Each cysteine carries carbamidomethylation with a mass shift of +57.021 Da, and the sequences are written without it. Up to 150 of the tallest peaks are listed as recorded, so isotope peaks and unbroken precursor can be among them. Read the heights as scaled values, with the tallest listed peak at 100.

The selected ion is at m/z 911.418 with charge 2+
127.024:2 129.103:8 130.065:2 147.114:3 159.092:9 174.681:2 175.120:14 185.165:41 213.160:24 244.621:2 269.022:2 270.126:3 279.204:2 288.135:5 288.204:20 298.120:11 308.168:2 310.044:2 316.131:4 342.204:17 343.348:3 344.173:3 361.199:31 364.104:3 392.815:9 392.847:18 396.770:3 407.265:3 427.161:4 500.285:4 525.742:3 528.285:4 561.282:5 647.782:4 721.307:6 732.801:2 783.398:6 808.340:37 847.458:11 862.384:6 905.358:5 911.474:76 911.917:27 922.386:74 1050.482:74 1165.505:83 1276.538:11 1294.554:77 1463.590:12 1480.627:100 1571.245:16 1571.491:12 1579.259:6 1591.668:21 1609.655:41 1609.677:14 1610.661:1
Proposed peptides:
1) VIEWEDKNSCAEWR (0.99)
Modified residues: only the fixed ones; Molecular formula: C79H116N22O26S; Share of listed intensity explained: 70%; Bonds covered: 11 of 13; Protein match: Uncharacterized protein (FUT82_11610, A0A0B7GYN6); Position in protein: 112-125; Measured neutral mass: 1820.821 Da; Stretches of unproven order: V1-I2, A11-E12
Ions assigned: 159.092 imm. W, 175.120 y1, 185.165 a2, 213.160 b2, 288.135 internal-EW-CO, 298.120 internal-EW-H2O, 316.131 internal-EW, 342.204 b3, 344.173 y2-NH3, 361.199 y2, 500.285 a4, 525.742 y8²⁺, 528.285 b4, 561.282 y4, 647.782 y10²⁺, 721.307 y5, 808.340 y6, 905.358 y7-NH3, 922.386 y7, 1050.482 y8, 1165.505 y9, 1276.538 y10-H2O, 1294.554 y10, 1463.590 y11-NH3, 1480.627 y11, 1591.668 y12-H2O, 1609.677 y12

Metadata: Peptides were produced with trypsin as the protease. Instrument used: Q Exactive.